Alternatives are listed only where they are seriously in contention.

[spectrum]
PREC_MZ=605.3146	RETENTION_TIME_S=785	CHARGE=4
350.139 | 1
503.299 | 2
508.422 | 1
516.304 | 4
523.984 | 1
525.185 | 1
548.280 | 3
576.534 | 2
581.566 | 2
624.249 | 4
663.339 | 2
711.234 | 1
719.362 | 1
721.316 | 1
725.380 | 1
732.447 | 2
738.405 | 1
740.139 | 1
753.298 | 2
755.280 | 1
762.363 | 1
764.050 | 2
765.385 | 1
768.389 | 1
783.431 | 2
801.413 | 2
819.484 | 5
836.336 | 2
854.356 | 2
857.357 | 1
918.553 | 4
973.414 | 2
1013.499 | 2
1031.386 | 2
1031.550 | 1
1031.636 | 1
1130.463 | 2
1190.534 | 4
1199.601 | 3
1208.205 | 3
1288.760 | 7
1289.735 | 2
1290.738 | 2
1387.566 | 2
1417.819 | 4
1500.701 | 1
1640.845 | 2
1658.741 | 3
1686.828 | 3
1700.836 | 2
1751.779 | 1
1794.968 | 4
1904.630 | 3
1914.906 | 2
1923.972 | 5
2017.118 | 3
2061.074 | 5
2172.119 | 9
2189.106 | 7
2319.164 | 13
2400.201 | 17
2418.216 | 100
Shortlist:
- VEEHEETFEEKLVSTKKVEK 99%
Theoretical neutral mass: 2417.2326 Da; Intensity explained: 69%; Bond coverage: 14 of 19; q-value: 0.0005; Order not shown by the fragments: E10-K11, T15-K16, K17-K20
Peak annotations: 503.30 is y(4); 516.30 is y(9)²⁺; 525.19 is int. EEHE; 548.28 is y(18)⁴⁺; 624.25 is b(5); 732.45 is y(6); 753.30 is b(6); 819.48 is y(7); 836.34 is b(7)-H2O; 854.36 is b(7); 918.55 is y(8); 1013.50 is b(17)-H2O²⁺; 1031.64 is y(9); 1130.46 is b(9); 1288.76 is y(11); 1387.57 is b(11); 1417.82 is y(12); 1500.70 is b(12); 1686.83 is b(14); 1794.97 is y(15); 1923.97 is y(16); 2061.07 is y(17); 2172.12 is y(18)-H2O; 2319.16 is y(19); 2418.22 is precursor

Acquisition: Sampled organism(s): Rattus norvegicus. Recorded for this sample: material: striatal slice releasate; extract: C18 microbead capture. No protease was used to prepare these peptides. Acquisition was done on timsTOF Pro 2.